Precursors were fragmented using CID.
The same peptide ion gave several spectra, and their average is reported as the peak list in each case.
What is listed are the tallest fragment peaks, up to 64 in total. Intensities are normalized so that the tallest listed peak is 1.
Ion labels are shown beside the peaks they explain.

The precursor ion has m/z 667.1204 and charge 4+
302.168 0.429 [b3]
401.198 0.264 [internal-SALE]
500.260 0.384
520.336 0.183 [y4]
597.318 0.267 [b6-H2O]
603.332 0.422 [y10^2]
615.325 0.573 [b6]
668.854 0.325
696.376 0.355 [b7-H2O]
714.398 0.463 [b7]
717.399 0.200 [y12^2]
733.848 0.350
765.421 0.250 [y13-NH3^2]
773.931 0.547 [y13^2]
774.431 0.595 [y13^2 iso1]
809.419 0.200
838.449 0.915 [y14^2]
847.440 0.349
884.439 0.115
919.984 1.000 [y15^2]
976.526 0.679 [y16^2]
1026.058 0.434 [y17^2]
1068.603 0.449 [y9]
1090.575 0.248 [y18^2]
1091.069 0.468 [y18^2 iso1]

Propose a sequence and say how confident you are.
#1 TLSALEVLYELVEHPHSNIFLLK (99%)